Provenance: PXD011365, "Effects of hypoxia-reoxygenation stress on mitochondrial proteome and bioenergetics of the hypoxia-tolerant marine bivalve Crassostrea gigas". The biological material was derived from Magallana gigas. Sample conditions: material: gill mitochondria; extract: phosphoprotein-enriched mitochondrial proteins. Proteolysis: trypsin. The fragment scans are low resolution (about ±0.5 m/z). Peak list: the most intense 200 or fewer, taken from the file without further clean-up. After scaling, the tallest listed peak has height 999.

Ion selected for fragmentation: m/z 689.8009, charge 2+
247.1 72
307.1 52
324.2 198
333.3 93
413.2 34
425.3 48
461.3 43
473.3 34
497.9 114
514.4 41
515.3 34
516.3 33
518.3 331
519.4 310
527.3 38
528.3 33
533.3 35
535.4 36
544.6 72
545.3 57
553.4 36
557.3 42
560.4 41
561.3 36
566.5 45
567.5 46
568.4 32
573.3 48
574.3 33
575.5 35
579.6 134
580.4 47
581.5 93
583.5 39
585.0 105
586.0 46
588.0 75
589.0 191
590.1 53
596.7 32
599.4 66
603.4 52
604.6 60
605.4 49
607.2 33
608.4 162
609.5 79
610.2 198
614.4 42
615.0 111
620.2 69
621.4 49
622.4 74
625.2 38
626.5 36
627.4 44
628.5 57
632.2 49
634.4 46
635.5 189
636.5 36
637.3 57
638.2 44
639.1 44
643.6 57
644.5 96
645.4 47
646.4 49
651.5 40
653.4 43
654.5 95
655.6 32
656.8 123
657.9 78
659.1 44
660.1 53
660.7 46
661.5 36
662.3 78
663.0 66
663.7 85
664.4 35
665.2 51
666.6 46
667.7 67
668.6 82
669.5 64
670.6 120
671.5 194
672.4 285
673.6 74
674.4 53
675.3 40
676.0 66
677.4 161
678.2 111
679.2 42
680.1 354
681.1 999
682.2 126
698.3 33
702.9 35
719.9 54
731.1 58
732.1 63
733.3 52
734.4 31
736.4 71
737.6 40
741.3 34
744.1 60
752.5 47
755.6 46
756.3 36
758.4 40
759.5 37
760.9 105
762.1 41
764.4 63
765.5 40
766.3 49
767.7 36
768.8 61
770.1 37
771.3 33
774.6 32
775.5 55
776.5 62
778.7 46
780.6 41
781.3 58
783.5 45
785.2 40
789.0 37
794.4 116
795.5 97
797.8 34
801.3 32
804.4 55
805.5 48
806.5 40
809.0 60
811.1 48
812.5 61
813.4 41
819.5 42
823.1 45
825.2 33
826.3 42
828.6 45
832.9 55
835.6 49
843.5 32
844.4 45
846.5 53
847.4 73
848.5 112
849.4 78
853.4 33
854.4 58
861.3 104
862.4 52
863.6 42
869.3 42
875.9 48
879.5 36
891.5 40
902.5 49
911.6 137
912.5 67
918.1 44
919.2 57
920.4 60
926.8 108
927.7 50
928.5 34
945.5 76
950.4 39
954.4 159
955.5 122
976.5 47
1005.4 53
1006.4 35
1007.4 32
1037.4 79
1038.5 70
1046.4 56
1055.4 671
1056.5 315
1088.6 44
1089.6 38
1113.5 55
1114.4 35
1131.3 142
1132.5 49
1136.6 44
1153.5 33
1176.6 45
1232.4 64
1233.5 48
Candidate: YC[+57.0215]TC[+57.0215]LYGQWK
How sure: 0.99
Calculated monoisotopic mass: 1377.5846 Da | Precursor mass error: +1.9 ppm | Matched intensity: 24% | Bonds covered: 8 of 9 | Source protein: Calpain-9 (CGI_10003594, K1PJ80) | Location: 387-396 | Precursor neutral mass: 1377.587 Da | Order not shown by the fragments: W9-K10
Marked peaks:
324.2  b2+
333.3  y2+
461.3  y3+
518.3  y4+
608.4  y9++
681.1  prec-H2O++
698.3  b5+
794.4  y6+
861.3  b6+
862.4  b6+ iso1
954.4  y7+
955.5  y7+ iso1
1037.4  y8-H2O+
1046.4  b8+
1055.4  y8+
1056.5  y8+ iso1